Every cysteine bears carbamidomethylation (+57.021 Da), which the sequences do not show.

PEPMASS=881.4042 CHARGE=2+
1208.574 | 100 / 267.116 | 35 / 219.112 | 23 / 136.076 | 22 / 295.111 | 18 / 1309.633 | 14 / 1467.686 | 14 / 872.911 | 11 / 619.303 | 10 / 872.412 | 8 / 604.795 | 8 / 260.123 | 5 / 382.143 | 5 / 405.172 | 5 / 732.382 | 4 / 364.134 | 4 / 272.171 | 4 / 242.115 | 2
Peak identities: 619.303: y6, 732.382: y7, 1208.574: y11, 604.795: y11++, 1309.633: y12, 1467.686: y14, 295.111: b2, 382.143: b3, 364.134: b3-H2O, 267.116: a2, 872.412: prec-H2O++, 242.115: int SAT-H2O, 260.123: int SAT, 136.076: imm. Y, 872.911: prec-H2O++ isotope
Plausible peptides:
1) YMSATPSYELGEQASK, probability 0.90
Modified residues: none
Theoretical neutral mass: 1760.7927 Da
Precursor mass error: +0.6 ppm
Matched intensity: 89%
Backbone bonds with an ion: 6 of 15
Species: Pseudomonas putida
Measured neutral mass: 1760.794 Da
Order taken from the database: Y1-M2, P6-E9, G11-K16

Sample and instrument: Species: Pseudomonas putida KT2440. Sample details: strain: PaW85 (KT2440 isogenic); material: whole cells; genotype: truA deletion; medium: M9 glucose + casamino acids; time: mid-log phase. Digestion: trypsin. Acquisition was done on LTQ Orbitrap XL.